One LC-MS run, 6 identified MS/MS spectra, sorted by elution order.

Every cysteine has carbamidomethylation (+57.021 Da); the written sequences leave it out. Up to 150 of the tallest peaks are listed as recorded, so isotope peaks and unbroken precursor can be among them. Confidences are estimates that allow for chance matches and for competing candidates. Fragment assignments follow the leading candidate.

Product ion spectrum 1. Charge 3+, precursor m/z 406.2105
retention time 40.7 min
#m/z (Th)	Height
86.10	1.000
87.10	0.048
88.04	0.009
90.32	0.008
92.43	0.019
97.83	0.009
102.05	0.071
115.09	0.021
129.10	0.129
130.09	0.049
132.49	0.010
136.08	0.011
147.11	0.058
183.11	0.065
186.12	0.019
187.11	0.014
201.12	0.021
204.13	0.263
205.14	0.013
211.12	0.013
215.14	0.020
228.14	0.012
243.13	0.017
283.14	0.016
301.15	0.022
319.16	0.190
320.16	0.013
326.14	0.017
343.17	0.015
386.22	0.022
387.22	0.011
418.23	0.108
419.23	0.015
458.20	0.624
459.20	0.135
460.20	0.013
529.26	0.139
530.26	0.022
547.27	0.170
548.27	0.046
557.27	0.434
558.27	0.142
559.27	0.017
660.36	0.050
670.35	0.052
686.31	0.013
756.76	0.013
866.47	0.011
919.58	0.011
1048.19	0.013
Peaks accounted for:
y1 147.11
y2 204.13
y3 319.16
y4 418.23
y5 547.27
y6 660.36
b2 228.14
b3 343.17
b4 458.20
b5 557.27
b6 670.35
y1-H2O 129.10
y1-NH3 130.09
y2-H2O 186.12
y2-NH3 187.11
y3-H2O 301.15
y5-H2O 529.26
b2-NH3 211.12
internal IE-CO 215.14
internal IE 243.13
immonium L/I 86.10
immonium D 88.04
immonium E 102.05
immonium L/I iso1 87.10
y2 iso1 205.14
y3 iso1 320.16
y4 iso1 419.23
b4 iso1 459.20
b4 iso2 460.20
y5-H2O iso1 530.26
y5 iso1 548.27
b5 iso1 558.27
b5 iso2 559.27
Peptide: ARDDVIEVDGK (99%)

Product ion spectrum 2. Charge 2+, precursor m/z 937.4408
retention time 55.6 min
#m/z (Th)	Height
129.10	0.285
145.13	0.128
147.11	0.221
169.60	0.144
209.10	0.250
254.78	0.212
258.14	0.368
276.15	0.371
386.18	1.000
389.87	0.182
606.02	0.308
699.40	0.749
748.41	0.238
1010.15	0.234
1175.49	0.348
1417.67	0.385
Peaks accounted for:
y1 147.11
y2 276.15
y6 699.40
y12 1417.67
b3 386.18
y1-H2O 129.10
y2-H2O 258.14
internal HA 209.10
Peptide: TFHAGDKCEEPNLVEK (90%)

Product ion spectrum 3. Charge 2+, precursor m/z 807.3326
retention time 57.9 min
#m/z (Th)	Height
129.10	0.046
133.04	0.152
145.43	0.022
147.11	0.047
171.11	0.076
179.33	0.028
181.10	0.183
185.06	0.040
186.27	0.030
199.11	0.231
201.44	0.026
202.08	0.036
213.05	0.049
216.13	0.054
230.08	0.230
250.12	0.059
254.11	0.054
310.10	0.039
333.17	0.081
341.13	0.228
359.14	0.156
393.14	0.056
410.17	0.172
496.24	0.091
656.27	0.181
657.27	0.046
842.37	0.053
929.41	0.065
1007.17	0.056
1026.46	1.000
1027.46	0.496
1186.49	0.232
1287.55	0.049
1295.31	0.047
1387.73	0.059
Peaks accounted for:
y1 147.11
y3 333.17
y4 496.24
y5 656.27
y7 842.37
y8 929.41
y9 1026.46
y10 1186.49
y11 1287.55
b2 230.08
y1-H2O 129.10
b2-NH3 213.05
b3-NH3 310.10
b4-H2O 410.17
a2 202.08
internal PT-CO 171.11
internal PT-H2O 181.10
internal PT 199.11
internal PTC-H2O 341.13
internal PTC 359.14
immonium C(cam) 133.04
y5 iso1 657.27
y9 iso1 1027.46
Peptide: DNPTCPSSVCYGEK (99%)

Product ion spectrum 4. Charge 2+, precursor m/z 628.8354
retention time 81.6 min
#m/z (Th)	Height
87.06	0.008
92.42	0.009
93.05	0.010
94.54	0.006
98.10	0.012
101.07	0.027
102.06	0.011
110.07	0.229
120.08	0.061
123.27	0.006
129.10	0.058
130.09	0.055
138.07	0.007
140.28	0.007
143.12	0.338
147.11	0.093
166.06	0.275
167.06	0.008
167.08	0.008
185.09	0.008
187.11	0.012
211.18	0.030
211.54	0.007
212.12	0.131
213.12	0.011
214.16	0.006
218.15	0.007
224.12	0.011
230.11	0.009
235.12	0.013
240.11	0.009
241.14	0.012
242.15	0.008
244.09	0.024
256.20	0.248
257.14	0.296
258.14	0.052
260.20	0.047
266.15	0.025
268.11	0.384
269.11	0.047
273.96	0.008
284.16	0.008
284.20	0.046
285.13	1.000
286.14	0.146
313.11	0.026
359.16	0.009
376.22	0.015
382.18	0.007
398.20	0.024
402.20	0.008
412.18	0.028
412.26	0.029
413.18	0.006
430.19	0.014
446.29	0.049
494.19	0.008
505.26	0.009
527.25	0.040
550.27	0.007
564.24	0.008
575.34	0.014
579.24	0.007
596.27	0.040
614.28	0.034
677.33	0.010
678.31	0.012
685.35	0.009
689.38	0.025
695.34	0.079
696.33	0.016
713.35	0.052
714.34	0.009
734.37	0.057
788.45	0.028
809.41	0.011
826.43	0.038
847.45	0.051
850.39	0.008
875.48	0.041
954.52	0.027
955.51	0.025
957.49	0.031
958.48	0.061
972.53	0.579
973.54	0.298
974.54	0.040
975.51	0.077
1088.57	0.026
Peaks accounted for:
y1 147.11
y2 260.20
y4 446.29
y5 575.34
y6 689.38
y7 788.45
y8 875.48
y9 972.53
b2 285.13
b3 382.18
y1-H2O 129.10
y1-NH3 130.09
y9-H2O 954.52
y9-NH3 955.51
b5-H2O 550.27
a2 257.14
internal PS-H2O 167.08
internal PS 185.09
internal SV 187.11
internal HP 235.12
internal NE 244.09
internal PSVN 398.20
internal SVNE 430.19
internal PSVNE 527.25
internal PSVNES 614.28
immonium N 87.06
immonium E 102.06
immonium H 110.07
immonium F 120.08
a2 iso1 258.14
b2 iso1 286.14
y9 iso1 973.54
y9 iso2 974.54
Peptide: FHPSVNESVIK (99%)

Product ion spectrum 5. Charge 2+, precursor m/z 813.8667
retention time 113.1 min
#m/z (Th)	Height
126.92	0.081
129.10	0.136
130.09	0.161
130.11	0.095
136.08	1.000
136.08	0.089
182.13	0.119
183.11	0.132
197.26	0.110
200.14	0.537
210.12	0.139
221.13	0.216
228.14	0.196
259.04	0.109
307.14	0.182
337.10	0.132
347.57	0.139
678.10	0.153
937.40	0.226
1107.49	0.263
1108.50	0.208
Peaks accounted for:
y2 307.14
y7 937.40
y9 1107.49
b2 228.14
y1-H2O 129.10
y1-NH3 130.09
b2-H2O 210.12
a2 200.14
immonium Y 136.08
y9 iso1 1108.50
Peptide: QVYEGIENCNLCK (90%)

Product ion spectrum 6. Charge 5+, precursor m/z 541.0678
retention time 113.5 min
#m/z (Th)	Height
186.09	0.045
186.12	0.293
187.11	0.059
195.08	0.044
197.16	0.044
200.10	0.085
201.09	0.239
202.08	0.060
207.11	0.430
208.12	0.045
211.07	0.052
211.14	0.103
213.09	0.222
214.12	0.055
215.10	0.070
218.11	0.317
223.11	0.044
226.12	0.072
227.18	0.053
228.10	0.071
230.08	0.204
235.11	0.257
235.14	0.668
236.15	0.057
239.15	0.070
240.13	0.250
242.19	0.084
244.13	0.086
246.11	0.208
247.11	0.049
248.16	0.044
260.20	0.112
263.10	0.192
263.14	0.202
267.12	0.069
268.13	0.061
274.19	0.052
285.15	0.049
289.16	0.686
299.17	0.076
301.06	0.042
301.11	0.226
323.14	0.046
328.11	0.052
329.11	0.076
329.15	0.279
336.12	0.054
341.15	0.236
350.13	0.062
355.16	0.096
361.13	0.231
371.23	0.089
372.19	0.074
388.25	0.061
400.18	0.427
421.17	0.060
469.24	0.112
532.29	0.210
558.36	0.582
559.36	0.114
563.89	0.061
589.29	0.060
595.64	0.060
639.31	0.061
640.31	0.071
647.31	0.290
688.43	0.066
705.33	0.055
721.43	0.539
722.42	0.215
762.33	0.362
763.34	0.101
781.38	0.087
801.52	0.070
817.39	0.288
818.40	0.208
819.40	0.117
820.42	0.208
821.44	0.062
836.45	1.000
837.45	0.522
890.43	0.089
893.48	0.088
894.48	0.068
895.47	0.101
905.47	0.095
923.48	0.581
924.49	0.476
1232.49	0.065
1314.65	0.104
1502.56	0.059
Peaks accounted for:
y2 289.16
y4 532.29
y5 647.31
y6 762.33
y7 890.43
y11 1314.65
b2 215.10
b3 329.15
b4 400.18
b7-H2O 639.31
a2 187.11
a4 372.19
y6 iso1 763.34
Peptide: VDNAVASFDPDQKPIVDKDDKDNR (90%)

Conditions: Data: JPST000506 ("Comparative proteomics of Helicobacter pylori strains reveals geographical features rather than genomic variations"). The study profiles the whole proteomes of 7 Helicobacter pylori strains by LC-MS/MS. It searches the data against a non-redundant tryptic peptide database built from 52 sequenced H. pylori genomes, so that strains without a sequenced genome can also be analysed. Strains are clustered by proteome profile and compared with genome-based clustering, and phosphorylation sites are identified. Conditions of this sample: organism: Helicobacter pylori. The protease here was trypsin.